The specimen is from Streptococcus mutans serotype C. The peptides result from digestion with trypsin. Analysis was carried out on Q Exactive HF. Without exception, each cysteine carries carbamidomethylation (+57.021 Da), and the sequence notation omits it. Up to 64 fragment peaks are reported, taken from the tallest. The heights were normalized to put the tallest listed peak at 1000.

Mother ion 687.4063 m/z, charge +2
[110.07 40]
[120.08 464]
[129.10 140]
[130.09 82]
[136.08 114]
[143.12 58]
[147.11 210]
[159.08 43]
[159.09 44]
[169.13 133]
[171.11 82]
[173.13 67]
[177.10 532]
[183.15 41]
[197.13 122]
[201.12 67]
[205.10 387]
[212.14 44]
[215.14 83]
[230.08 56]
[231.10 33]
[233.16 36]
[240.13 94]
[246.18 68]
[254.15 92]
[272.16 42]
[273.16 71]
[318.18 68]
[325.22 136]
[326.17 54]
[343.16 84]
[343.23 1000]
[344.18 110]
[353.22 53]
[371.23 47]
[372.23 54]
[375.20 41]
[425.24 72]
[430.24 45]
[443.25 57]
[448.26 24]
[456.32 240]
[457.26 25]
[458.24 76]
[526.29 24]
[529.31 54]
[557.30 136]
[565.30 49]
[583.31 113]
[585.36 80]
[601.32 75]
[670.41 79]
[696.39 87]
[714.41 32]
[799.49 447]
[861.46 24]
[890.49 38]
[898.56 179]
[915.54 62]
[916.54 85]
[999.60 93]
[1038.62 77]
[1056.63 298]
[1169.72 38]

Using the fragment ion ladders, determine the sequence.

The precursor is at m/z 687.4063, its charge is 2+, and its neutral mass is 1372.798 Da.

From a start of water plus a proton (19.018), the y ions read from the C-terminal end:
y1 147.11: +128.09 = K
y2 246.18: +99.07 = V
y3 343.23: +97.05 = P
y4 456.32: +113.09 = L/I
y5 585.36: +129.04 = E
y7 799.49: +214.13 = a gap that could be L/I + T
y8 898.56: +99.07 = V
y9 999.60: +101.04 = T
y10 1056.63: +57.03 = G
y11 1169.72: +113.09 = L/I
What is left from the last y ion to MH+: 204.09 = a gap that could be F + G

The b-ion series, read from the N-terminus, with a start of 1.007 (one proton):
b2 205.10: +204.09 = a gap that could be F + G
b3 318.18: +113.08 = L/I
b4 375.20: +57.02 = G

These singly charged ions give only part of the sequence: [gap 204.09]LGTV[gap 214.13]ELPVK. Each L may be isoleucine.

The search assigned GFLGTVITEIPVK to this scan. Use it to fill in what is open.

- GF: calculated 204.090, observed 204.09
- IT: calculated 214.132, observed 214.13
Its calculated mass is 1372.797 Da, and the precursor gives 1372.798.

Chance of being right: 99%
Fragment assignments:
Imm-F 120.08
y1-H2O 129.10
y1-NH3 130.09
int LG-CO 143.12
y1 147.11
int GT 159.08
int PV-CO 169.13
int LG 171.11
int TV-CO 173.13
a2 177.10
int PV 197.13
int TV 201.12
b2 205.10
int IT 215.14
int TE 231.10
y2 246.18
int LGT-H2O 254.15
int LGT 272.16
b3 318.18
y3-H2O 325.22
y3 343.23
int LGTV 371.23
b4 375.20
int VITE 443.25
y4 456.32
int ITEI 457.26
b5-H2O 458.24
b6-H2O 557.30
y5 585.36
y7 799.49
y8 898.56
y9 999.60
y10-H2O 1038.62
y10 1056.63
y11 1169.72